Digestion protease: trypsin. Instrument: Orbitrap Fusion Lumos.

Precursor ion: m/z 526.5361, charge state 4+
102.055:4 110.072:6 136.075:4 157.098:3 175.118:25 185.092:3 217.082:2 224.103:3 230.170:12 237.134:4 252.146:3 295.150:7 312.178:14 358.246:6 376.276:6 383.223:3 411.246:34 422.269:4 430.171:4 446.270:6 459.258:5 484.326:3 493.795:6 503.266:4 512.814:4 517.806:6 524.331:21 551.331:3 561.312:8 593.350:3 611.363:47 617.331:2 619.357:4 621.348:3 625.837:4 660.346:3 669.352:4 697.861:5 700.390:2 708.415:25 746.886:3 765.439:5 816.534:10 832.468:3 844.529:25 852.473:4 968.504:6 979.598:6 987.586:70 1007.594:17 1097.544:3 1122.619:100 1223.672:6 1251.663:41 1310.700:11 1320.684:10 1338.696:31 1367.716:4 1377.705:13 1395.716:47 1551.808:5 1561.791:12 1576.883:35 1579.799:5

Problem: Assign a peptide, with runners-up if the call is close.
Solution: (tmt)-K(tmt)QEYDESGPSIVHR (almost certain, 98%)

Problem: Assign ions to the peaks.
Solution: 102.06 is imm(E), 110.07 is imm(H), 136.08 is imm(Y), 157.10 is PS-CO internal, 175.12 is y1, 185.09 is PS internal, 217.08 is ES internal, 230.17 is intact tag, 237.13 is VH internal, 295.15 is y2-NH3, 312.18 is y2, 358.25 is b2^2, 383.22 is y7^2, 411.25 is y3, 524.33 is y4, 593.35 is y5-H2O, 611.36 is y5, 617.33 is b6-H2O^2, 708.42 is y6, 746.89 is b9^2, 765.44 is y7, 816.53 is a3, 844.53 is b3, 852.47 is y8, 979.60 is a4, 1007.59 is b4, 1122.62 is b5, 1223.67 is a6, 1251.66 is b6, 1310.70 is a7, 1320.68 is b7-H2O, 1338.70 is b7, 1367.72 is a8, 1377.71 is b8-H2O, 1395.72 is b8, 1551.81 is a10, 1561.79 is b10-H2O, 1579.80 is b10

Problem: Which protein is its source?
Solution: Actin, cytoplasmic 1 (ACTB, O18840), residues 359 to 372 (shared; other genes: 4).

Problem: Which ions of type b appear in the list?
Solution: b2, b3, b4, b5, b6, b7, b8, b9 and b10.

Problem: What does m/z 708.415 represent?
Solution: m/z 708.415, ion y6, the last 6 residues (PSIVHR), charge 1+.

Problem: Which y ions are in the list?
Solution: y1, y2, y3, y4, y5, y6, y7 and y8.